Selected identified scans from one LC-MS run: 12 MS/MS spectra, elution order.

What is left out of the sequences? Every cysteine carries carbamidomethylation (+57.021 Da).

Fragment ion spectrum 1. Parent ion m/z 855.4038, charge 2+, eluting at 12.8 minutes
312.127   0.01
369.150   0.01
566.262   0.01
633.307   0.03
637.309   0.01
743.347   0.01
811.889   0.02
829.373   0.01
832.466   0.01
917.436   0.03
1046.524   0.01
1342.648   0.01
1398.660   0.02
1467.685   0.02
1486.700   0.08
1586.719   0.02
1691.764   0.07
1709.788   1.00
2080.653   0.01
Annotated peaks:
- y5, 633.307
- y7 +HF, 917.436
- y12, 1398.660
- y13^2 +S, 743.347
- y14^2 +H, 811.889
- b3 +SHS, 312.127
- b4 +G, 369.150
- y13-H2O, 1467.685
- precursor, 1709.788
ID: SHSGPQAQHFACINR [highly likely]

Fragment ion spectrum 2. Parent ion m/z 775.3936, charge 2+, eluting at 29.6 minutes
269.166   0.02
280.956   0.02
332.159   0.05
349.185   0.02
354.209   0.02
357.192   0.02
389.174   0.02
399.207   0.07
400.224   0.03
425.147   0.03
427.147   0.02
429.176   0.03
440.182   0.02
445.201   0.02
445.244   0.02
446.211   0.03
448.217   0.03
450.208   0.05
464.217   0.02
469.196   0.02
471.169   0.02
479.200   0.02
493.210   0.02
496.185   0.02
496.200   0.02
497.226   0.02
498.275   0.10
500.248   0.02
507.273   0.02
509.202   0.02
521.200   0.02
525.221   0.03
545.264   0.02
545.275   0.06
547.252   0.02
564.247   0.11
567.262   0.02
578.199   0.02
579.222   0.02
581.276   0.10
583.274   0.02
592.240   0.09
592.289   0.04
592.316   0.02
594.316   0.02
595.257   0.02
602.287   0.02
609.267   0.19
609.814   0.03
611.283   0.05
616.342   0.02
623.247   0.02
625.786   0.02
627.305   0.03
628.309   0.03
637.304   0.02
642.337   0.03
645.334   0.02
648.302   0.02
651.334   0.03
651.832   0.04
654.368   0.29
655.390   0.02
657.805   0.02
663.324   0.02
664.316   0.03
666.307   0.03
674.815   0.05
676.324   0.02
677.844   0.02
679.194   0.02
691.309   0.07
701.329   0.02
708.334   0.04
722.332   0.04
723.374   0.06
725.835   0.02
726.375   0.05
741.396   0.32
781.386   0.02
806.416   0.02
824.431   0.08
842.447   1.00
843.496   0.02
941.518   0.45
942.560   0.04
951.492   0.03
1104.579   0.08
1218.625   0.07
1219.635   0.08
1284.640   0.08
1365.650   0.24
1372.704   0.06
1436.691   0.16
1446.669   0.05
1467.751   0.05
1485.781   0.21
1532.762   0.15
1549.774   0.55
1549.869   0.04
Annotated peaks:
- y3 +SHR, 399.207
- y4 +V, 498.275
- y6 +GV, 654.368
- y7 +S, 741.396
- y8 +T, 842.447
- y9 +V, 941.518
- y10 +Y, 1104.579
- y11 +N, 1218.625
- y11^2, 609.814
- y12 +M(+15.99), 1365.650
- y13 +A, 1436.691
- b3 +LAM(+15.99), 332.159
- b4 +N, 446.211
- b5 +Y, 609.267
- b6 +V, 708.334
- y8-H2O, 824.431
- y12-NH3^2, 674.815
- b4-NH3, 429.176
- b5-NH3, 592.240
- b6-NH3, 691.309
- a5, 581.276
- precursor, 1549.774
- int M(+15.99)NY, 425.147
- int AM(+15.99)NY, 496.185
- y11+i, 1219.635
ID: LAM(+15.99)NYVTSGVVSHR [almost certain]

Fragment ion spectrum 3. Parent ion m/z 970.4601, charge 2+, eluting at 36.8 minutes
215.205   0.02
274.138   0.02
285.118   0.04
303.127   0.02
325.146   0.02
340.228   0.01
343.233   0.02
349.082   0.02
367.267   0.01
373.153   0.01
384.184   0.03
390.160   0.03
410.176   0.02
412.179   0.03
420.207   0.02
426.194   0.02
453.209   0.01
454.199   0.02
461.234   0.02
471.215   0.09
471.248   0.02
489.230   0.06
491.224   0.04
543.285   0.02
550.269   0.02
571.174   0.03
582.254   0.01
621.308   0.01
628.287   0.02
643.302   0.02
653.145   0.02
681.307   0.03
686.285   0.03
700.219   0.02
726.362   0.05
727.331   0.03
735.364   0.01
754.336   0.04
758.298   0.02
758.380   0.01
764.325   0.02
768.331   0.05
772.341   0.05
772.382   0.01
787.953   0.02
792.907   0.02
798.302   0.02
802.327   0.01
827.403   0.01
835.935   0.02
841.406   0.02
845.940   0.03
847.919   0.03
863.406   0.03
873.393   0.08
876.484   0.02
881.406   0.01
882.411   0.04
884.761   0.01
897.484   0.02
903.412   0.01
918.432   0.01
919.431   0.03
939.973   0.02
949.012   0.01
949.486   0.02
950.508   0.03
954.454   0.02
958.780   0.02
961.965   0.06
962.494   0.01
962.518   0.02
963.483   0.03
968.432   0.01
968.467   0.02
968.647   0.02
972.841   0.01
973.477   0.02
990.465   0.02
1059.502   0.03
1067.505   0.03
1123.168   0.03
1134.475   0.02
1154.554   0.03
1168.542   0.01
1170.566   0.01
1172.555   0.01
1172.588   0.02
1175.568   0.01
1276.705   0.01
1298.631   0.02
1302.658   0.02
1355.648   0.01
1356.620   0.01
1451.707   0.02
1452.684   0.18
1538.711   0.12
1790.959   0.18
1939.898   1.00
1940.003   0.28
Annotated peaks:
- y6, 681.307
- y7 +S, 768.331
- y8 +I, 881.406
- y9 +S, 968.432
- y10 +V, 1067.505
- y11 +T, 1168.542
- y14 +PGE, 1451.707
- y15 +S, 1538.711
- b3 +SQS, 303.127
- b5 +VS, 489.230
- b7 +PG, 643.302
- b8 +E, 772.341
- b9 +T, 873.393
- b11 +VS, 1059.502
- b12 +I, 1172.588
- y8-H2O, 863.406
- y18-NH3^2, 918.432
- b3-H2O, 285.118
- b4-H2O, 384.184
- b5-H2O, 471.215
- b8-H2O, 754.336
- b10-H2O, 954.454
- b12-H2O, 1154.554
- a5, 461.234
- precursor, 1939.898
- int SVS, 274.138
ID: SQSVSPGETVSISCTASSR [almost certain]

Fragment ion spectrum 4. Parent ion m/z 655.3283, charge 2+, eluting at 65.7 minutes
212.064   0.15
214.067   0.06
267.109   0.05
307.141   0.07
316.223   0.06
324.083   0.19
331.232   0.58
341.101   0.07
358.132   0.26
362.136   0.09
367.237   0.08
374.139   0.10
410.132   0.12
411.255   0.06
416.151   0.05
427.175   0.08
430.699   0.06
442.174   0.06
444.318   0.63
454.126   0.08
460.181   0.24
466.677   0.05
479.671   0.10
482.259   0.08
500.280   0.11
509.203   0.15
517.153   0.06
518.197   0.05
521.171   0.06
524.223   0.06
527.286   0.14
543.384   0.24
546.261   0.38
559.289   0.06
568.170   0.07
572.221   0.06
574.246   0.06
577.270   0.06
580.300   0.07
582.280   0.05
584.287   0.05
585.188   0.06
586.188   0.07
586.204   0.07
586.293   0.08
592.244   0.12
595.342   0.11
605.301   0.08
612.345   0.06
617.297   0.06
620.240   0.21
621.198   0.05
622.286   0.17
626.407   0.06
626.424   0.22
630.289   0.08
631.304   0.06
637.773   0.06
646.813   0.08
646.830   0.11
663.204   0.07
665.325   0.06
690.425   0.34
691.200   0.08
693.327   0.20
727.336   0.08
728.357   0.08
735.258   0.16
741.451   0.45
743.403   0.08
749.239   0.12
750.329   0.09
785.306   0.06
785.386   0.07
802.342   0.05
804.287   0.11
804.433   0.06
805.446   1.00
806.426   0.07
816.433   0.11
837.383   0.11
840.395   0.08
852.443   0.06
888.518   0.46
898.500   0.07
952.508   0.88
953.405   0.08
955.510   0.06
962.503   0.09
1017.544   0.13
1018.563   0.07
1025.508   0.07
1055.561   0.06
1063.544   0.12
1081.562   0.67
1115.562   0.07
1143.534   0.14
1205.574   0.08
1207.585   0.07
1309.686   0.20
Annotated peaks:
- y3 +ALK, 331.232
- y4 +L, 444.318
- y5 +V, 543.384
- y6 +M(+15.99), 690.425
- y7 +D, 805.446
- y8 +F, 952.508
- y9 +E, 1081.562
- b3 +NNE, 358.132
- b5 +FD, 620.240
- y6-CH4SO, 626.424
- y7-CH4SO, 741.451
- y8-CH4SO, 888.518
- y9-H2O, 1063.544
- b2-NH3, 212.064
- precursor-NH3^2, 646.813
- int DM(+15.99)V, 362.136
- int FDM(+15.99)V, 509.203
ID: NNEFDM(+15.99)VLALK [almost certain]

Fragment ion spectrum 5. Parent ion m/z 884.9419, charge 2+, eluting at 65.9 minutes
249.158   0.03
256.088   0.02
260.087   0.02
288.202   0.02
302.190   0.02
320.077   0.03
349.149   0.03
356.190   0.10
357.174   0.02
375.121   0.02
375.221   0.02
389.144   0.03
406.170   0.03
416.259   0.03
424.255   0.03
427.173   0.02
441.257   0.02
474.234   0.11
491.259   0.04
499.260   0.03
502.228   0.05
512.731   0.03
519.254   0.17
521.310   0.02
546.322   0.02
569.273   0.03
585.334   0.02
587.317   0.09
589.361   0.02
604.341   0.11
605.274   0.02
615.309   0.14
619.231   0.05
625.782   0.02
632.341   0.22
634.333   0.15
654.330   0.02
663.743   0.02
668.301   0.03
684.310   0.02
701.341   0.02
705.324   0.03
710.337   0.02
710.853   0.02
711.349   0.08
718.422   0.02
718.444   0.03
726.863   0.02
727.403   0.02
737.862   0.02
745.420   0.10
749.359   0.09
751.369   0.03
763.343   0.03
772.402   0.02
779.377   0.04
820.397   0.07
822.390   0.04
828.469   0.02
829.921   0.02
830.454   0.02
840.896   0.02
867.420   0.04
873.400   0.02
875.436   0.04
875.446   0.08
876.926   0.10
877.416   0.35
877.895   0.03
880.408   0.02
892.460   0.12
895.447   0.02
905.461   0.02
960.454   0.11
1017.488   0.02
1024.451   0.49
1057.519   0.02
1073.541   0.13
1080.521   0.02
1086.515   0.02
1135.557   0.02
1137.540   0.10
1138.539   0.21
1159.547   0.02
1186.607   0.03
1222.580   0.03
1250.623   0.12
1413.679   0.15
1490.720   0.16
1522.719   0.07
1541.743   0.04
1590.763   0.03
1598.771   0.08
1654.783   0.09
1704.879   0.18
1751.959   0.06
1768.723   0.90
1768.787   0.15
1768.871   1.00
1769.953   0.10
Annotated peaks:
- y2 +IR, 288.202
- y3 +Q, 416.259
- y5 +SM, 634.333
- y6 +D, 749.359
- y7 +A, 820.397
- y8 +G, 877.416
- y9 +M(+15.99), 1024.451
- y9^2, 512.731
- y10 +I, 1137.540
- y10^2, 569.273
- y11 +L, 1250.623
- y12 +Y, 1413.679
- y13 +Q, 1541.743
- y14 +G, 1598.771
- b4, 356.190
- b5 +Y, 519.254
- b6 +L, 632.341
- b7 +I, 745.420
- b8 +M(+15.99), 892.460
- b11 +GAD, 1135.557
- b12 +S, 1222.580
- y9-CH4SO, 960.454
- y10-CH4SO, 1073.541
- b5-NH3, 502.228
- b6-NH3, 615.309
- b7-H2O, 727.403
- b8-NH3, 875.436
- a5, 491.259
- a6, 604.341
- precursor, 1768.871
- int GQY, 349.149
- int GGQY, 406.170
ID: IGGQYLIM(+15.99)GADSMQIR [almost certain]

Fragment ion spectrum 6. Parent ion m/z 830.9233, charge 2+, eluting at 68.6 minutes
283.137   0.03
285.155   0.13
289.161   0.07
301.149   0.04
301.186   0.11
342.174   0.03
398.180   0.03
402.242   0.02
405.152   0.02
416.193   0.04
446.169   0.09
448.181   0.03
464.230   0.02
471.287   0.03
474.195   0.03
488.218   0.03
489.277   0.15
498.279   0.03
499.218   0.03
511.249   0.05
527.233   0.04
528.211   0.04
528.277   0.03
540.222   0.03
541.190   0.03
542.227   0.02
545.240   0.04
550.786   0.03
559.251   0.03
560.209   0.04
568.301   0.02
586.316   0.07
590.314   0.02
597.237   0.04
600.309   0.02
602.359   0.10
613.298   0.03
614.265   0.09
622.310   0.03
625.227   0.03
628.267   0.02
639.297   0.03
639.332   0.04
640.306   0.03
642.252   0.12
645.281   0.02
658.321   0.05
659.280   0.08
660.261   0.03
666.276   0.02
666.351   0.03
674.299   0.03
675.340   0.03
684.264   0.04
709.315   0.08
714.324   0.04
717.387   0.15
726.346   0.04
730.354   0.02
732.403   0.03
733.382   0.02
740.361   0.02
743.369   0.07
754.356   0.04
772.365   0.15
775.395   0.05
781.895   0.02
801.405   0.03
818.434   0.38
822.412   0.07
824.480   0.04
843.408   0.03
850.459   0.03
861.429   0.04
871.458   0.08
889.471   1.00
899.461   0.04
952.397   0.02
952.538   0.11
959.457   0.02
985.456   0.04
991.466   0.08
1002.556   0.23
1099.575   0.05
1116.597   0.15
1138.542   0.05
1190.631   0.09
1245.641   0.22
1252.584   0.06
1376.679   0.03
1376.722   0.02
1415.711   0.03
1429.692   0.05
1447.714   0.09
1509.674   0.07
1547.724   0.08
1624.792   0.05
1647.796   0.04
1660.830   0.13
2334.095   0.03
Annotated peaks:
- y2 +NR, 289.161
- y3 +L, 402.242
- y4 +S, 489.277
- y5 +I, 602.359
- y6 +D, 717.387
- y7 +T, 818.434
- y8 +A, 889.471
- y9 +I, 1002.556
- y10 +N, 1116.597
- y11 +E, 1245.641
- y12 +M, 1376.679
- y13 +A, 1447.714
- b3 +VNA, 285.155
- b4 +M, 416.193
- b5 +E, 545.240
- b6 +N, 659.280
- b7 +I, 772.365
- b8 +A, 843.408
- y7-NH3, 801.405
- y8-H2O, 871.458
- y10-NH3, 1099.575
- b4-H2O, 398.180
- b5-NH3, 528.211
- b6-NH3, 642.252
- b7-H2O, 754.356
- precursor-NH3^2, 822.412
- precursor, 1660.830
- int NAME, 446.169
- int MENI, 488.218
ID: VNAMENIATDISLNR [almost certain]

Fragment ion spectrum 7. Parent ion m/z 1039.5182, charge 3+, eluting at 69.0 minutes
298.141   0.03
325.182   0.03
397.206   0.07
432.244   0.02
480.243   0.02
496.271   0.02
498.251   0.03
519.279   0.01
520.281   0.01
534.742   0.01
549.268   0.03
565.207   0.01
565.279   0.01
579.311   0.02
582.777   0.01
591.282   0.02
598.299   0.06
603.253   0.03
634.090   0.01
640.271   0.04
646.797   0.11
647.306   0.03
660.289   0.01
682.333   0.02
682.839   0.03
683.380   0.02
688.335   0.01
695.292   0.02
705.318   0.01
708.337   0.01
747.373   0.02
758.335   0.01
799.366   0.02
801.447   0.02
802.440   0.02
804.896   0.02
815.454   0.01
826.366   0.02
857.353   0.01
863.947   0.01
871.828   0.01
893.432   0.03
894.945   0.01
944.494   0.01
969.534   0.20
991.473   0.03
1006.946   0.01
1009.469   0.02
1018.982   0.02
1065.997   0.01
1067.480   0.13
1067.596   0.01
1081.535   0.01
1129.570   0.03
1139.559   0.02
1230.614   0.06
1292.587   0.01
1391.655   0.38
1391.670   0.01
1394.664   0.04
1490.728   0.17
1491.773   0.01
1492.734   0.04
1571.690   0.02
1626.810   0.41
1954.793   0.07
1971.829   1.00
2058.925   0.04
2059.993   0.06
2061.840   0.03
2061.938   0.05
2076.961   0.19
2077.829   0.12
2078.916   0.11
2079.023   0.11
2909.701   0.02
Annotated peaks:
- y8, 801.447
- y10 +PA, 969.534
- y11 +C, 1129.570
- y11^2, 565.279
- y12 +T, 1230.614
- y16, 1626.810
- b5, 598.299
- b10, 1067.480
- b12 +PQ, 1292.587
- b13 +V, 1391.655
- b14 +V, 1490.728
- y16-H2O^2, 804.896
- y21-NH3^2, 1081.535
- int PAE, 298.141
- int VPAE, 397.206
- int PAEVT, 498.251
ID: IPQCVPEGGEPQVVPAEVTCPAPSVANSVK [highly likely]

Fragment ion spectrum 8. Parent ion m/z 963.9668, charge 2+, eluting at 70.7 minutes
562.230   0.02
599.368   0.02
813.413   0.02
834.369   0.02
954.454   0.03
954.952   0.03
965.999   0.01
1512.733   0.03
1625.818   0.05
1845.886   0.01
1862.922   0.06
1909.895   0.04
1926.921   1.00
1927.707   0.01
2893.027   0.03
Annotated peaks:
- y5, 599.368
- y13, 1512.733
- y14 +I, 1625.818
- y14^2, 813.413
- b4, 562.230
- b14^2, 834.369
- precursor-H2O^2, 954.952
- precursor, 1926.921
ID: WDIM(+15.99)GLEEHNSPLELK [highly likely]

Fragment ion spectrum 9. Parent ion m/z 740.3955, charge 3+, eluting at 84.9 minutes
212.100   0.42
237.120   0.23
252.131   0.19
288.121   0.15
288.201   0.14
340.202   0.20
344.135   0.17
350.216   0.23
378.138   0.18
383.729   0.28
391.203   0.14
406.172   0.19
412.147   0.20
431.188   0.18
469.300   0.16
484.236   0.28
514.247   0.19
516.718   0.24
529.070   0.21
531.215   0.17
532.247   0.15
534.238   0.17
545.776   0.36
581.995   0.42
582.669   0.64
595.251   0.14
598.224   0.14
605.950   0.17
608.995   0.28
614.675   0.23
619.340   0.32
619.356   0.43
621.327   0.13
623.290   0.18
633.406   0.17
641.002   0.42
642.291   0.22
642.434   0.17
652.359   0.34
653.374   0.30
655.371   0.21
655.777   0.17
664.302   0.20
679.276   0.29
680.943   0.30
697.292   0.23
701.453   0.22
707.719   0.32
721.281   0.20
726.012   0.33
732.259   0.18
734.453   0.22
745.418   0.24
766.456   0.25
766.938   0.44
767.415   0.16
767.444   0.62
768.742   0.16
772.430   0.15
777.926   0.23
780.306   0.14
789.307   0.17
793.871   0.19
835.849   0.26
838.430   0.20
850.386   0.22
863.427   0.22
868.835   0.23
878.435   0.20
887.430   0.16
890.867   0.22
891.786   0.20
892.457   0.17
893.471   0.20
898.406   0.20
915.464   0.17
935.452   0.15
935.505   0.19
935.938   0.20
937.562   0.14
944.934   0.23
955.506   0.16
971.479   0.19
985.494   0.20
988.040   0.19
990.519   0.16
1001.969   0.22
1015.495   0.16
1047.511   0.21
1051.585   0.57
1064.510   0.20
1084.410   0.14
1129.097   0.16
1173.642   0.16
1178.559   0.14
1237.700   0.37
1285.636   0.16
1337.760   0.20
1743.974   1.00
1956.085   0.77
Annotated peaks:
- y2 +LR, 288.201
- y5 +HVE, 653.374
- y6 +L, 766.456
- y6^2, 383.729
- y9 +DAV, 1051.585
- y11 +SV, 1237.700
- y11^2, 619.356
- y14^2 +PVV, 766.938
- y16 +PN, 1743.974
- y18^3 +PN, 652.359
- b17-NH3^2, 893.471
- a2, 237.120
- y14^2+i, 767.444
ID: TYPNPNPVVSVDAVLHVELR [highly likely]

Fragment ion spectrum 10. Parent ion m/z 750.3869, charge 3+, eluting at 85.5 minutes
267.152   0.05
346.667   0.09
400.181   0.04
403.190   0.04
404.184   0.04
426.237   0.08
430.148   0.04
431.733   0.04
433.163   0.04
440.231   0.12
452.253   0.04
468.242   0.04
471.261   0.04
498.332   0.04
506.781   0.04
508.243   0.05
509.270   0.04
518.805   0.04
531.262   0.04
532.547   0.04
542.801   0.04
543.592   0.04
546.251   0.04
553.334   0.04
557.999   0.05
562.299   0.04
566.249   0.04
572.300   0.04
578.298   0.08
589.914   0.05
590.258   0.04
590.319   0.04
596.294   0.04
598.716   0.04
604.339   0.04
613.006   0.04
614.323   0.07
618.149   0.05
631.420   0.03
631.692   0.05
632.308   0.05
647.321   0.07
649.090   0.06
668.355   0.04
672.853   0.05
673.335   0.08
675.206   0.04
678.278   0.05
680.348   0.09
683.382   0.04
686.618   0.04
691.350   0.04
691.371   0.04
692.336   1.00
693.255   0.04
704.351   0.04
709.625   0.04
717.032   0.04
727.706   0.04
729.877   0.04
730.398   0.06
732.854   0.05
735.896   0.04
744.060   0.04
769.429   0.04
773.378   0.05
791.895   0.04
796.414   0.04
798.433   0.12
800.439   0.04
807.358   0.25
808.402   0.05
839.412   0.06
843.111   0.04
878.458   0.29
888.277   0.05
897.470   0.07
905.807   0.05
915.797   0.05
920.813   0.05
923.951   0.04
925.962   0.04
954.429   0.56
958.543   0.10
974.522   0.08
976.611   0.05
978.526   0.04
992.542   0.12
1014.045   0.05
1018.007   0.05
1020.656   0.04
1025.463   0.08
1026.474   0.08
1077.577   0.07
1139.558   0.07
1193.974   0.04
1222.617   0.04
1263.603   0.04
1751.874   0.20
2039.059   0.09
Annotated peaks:
- y4, 508.243
- y6 +PS, 692.336
- y6^2, 346.667
- y7 +D, 807.358
- y7^2, 404.184
- y8 +F, 954.429
- y9 +A, 1025.463
- y17, 1751.874
- y18^2 +V, 925.962
- y20^2 +PS, 1018.007
- b10, 897.470
- b11-H2O, 992.542
- int PAGSS, 400.181
- int PSVPAG, 509.270
- y9+i, 1026.474
ID: TIPSVPAGSSLTLAFDPSFEGR [highly likely]

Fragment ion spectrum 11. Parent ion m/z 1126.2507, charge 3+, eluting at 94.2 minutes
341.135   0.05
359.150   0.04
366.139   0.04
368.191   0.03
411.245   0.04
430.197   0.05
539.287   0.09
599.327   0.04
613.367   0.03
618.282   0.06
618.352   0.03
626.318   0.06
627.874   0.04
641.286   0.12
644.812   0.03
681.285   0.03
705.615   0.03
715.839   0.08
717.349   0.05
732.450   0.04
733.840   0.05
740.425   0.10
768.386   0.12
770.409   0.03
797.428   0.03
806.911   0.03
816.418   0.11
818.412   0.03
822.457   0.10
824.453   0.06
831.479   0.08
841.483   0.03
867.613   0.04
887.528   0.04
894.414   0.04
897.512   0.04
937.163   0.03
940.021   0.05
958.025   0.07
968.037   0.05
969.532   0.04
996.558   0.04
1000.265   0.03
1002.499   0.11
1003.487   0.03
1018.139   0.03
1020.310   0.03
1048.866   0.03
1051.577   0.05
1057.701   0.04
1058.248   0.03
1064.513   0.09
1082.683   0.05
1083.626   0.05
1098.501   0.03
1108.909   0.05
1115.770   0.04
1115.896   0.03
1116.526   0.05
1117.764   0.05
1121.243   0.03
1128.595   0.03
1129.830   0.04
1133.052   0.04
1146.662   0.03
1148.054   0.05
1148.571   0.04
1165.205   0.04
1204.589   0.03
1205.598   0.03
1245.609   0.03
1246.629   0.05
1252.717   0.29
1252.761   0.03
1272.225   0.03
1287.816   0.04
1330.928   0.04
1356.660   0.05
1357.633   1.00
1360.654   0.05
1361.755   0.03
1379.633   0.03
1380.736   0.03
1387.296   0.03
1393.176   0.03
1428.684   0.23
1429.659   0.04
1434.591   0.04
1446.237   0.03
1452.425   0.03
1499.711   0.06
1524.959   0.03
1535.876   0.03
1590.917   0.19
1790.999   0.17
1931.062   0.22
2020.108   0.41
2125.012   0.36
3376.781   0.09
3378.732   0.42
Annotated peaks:
- y5, 618.282
- y6 +V, 717.349
- y7 +V, 816.418
- y8 +W, 1002.499
- y11 +PEE, 1357.633
- y12 +A, 1428.684
- y13 +A, 1499.711
- y20, 2125.012
- y22^2 +GL, 1148.054
- y23^2 +L, 1204.589
- b7, 740.425
- b8 +T, 841.483
- b9 +Q, 969.532
- b12 +LGL, 1252.717
- b16, 1590.917
- b18 +AE, 1790.999
- b21 +SAA, 2020.108
- b8-NH3, 824.453
- b20-H2O, 1931.062
- int PEEWV, 641.286
ID: QLLLGSQTQLGLPLGAAESAAPEEWVVQDEAR [highly likely]

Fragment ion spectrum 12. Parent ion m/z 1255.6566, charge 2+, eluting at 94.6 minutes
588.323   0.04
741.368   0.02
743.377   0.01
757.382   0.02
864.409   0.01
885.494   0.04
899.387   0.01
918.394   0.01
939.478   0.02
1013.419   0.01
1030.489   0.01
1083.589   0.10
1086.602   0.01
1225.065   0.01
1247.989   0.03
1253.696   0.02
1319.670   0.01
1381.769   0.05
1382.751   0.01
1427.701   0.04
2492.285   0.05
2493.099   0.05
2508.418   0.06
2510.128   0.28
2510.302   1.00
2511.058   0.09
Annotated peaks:
- y4, 588.323
- y7 +PTV, 885.494
- y9 +PT, 1083.589
- y11 +GL, 1253.696
- y12 +Q, 1381.769
- b7, 757.382
- b9 +CI, 1030.489
- b13, 1427.701
- b8-H2O, 899.387
- precursor, 2510.302
ID: GQSLELECIVQGLPTPTVQWVR [highly likely]

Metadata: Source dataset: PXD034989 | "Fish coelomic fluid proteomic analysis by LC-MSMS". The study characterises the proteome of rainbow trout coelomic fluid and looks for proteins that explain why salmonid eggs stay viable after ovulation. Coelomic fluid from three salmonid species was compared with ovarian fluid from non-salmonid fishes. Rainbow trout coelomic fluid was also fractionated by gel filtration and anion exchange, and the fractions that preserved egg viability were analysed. Protease for the digest: trypsin. The instrument in this experiment was timsTOF Pro.